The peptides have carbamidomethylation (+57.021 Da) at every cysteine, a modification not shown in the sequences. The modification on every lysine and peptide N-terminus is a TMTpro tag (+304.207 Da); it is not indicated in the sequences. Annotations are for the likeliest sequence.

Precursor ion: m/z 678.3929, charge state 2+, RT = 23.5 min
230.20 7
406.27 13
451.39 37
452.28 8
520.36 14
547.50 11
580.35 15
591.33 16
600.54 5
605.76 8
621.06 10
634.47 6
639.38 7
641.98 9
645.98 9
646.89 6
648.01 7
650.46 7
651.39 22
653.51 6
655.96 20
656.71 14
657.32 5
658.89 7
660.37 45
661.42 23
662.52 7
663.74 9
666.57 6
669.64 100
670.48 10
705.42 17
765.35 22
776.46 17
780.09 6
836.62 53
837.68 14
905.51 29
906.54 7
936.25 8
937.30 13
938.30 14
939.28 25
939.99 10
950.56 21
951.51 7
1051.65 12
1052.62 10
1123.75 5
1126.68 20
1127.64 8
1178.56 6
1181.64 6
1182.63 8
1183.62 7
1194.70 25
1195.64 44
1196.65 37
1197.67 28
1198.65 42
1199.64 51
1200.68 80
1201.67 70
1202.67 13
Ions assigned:
y1 +K: 451.39
y2 +E: 580.35
y3 +A: 651.39
y4 +N: 765.35
y5 +A: 836.62
y6 +N: 950.56
b1 +T: 406.27
b2 +N: 520.36
b3 +A: 591.33
b4 +N: 705.42
b5 +A: 776.46
b6 +E: 905.51
y3-NH3: 634.47
precursor-H2O²⁺: 669.64
y1 13C: 452.28
y5 13C: 837.68
b6 13C: 906.54
y6 13C: 951.51
Matches:
- TNANAEK, probability 99%
Elemental formula: C45[13C]14H100N12[15N]4O19 | Calculated mass: 1354.7702 Da | Cleavages seen: 6 of 6 | Neutral mass: 1354.771 Da

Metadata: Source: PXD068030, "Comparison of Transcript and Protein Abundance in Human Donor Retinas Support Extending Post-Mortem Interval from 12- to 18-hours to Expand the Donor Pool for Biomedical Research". Sample species: Homo sapiens. The sample: material: retina (macular punch inferior to fovea); mixed in multiplex: post-mortem interval 12 h and 18 h, 7 donors; fraction: high pH fraction 22% acetonitrile. Digestion enzyme: trypsin. Instrument: Orbitrap Eclipse; fragmentation: CID. The fragment scans are low resolution (about ±0.5 m/z).